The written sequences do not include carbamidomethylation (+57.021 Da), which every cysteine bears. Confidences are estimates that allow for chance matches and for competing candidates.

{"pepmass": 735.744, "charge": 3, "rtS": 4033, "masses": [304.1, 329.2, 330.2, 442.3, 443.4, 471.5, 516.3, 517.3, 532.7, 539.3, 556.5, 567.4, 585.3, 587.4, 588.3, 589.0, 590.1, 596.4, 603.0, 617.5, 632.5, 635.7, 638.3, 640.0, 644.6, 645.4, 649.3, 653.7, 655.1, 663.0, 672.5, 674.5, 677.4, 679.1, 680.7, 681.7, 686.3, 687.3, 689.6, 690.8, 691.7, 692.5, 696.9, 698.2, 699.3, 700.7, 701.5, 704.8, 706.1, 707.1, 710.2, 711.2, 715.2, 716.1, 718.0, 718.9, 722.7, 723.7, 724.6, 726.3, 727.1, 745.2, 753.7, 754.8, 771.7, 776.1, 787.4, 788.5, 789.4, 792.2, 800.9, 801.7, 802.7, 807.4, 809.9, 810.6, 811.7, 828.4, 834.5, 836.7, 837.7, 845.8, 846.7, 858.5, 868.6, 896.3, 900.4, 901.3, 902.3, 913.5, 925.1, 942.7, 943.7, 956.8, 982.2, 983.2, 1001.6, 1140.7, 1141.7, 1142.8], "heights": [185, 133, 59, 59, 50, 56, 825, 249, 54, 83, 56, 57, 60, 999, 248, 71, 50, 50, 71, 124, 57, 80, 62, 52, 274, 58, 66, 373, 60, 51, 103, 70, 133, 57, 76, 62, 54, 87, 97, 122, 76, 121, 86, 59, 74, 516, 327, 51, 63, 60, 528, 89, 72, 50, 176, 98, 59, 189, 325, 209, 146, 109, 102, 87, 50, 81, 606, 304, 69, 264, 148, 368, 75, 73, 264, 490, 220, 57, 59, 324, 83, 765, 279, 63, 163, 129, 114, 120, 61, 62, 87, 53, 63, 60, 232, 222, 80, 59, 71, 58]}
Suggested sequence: ELPIRPDVVGQTLSLAPDER [high, 99%]
Modified residues: none; Calculated mass: 2204.1801 Da; Explained intensity: 42%; Bonds covered: 8 of 19; Measured neutral mass: 2204.210 Da; Order taken from the database: E1-L2, P3-Q11, P17-D18, E19-R20
Ion assignments:
y2+: 304.1
y4+: 516.3
y4+ isotope: 517.3
y5+: 587.4
y5+ isotope: 588.3
b11++: 603.0
b12-H2O++: 644.6
b12++: 653.7
b13++: 710.2
b14++: 753.7
y7+: 787.4
y7+ isotope: 788.5
b15++: 809.9
b16-H2O++: 836.7
b16++: 845.8
y8+: 900.4
y18++: 982.2

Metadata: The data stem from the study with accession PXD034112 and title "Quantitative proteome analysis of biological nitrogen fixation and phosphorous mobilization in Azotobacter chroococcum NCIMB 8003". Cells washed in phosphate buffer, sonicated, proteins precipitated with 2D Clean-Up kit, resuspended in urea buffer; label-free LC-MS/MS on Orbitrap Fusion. The sample: organism: Azotobacter chroococcum; strain: NCIMB 8003; material: cells. Digestion of the proteins employed trypsin. Instrument: Orbitrap Fusion; fragmentation: CID. Expect fragment mass errors of up to 0.5 m/z.